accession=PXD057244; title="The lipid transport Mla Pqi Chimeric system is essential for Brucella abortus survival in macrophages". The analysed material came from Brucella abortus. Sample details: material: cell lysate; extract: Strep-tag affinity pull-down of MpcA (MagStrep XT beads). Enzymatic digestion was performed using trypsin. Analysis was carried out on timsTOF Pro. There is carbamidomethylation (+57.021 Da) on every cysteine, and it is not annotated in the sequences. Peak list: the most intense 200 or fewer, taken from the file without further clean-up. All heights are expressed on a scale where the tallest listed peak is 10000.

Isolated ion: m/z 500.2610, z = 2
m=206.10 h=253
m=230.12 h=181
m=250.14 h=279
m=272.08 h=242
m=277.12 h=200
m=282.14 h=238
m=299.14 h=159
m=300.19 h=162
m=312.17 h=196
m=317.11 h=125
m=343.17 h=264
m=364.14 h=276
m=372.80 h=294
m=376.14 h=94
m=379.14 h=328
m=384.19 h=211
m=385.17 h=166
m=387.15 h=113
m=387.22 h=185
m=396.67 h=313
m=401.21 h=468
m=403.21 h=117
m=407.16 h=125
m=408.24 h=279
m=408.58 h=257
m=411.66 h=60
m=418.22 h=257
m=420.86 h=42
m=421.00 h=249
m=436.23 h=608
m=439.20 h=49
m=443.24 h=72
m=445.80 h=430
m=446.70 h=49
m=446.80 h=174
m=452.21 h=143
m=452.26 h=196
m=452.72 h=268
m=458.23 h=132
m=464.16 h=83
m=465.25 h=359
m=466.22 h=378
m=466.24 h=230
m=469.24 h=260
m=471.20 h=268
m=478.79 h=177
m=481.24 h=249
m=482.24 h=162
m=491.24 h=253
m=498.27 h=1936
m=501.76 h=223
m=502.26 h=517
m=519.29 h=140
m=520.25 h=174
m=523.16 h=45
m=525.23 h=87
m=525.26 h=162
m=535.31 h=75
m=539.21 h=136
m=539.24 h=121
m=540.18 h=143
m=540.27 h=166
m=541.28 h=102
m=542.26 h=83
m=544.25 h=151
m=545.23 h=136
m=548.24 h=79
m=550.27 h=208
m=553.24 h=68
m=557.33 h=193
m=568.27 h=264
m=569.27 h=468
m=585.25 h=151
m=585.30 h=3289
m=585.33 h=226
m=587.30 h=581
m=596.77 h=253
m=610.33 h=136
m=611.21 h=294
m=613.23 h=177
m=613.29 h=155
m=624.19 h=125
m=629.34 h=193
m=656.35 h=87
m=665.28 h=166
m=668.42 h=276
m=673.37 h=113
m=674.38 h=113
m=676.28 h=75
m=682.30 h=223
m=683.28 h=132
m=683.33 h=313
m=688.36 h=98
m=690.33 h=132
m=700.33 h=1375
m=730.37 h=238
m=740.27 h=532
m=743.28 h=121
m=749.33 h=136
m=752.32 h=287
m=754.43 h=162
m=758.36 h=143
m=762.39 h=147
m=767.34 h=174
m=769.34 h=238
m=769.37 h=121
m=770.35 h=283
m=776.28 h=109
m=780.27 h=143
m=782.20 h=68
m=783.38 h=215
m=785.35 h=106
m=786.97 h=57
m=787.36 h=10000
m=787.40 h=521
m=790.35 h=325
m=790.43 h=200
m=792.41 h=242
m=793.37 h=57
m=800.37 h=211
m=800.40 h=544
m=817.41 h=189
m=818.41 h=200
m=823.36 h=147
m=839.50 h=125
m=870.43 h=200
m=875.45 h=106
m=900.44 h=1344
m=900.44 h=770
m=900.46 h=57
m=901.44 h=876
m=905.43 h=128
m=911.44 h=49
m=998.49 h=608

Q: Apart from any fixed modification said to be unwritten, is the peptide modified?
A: No modification to report.

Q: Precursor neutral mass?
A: 998.507 Da, from (m/z − 1.00728) × 2.

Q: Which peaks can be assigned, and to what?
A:
401.21: y3
498.27: y4
585.30: y5
700.33: y6
787.36: y7
900.44: y8
300.19: b3
502.26: b5
384.19: y3-NH3
481.24: y4-NH3
568.27: y5-NH3
769.34: y7-H2O
387.15: int(SDSP)
482.24: y4-NH3+i
901.44: y8+i

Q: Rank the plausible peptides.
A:
1. VLSDSPPER | 99%

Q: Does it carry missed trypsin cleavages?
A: No site was missed.

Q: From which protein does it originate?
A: Leucine--tRNA ligase (leuS, Q57B80), residues 655 to 663.

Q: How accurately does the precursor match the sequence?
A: The error is +4.2 ppm, given a calculated m/z of 500.2589.

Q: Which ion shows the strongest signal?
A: The m/z 787.36 peak is y7, meaning the last 7 residues (SDSPPER), charge 1+.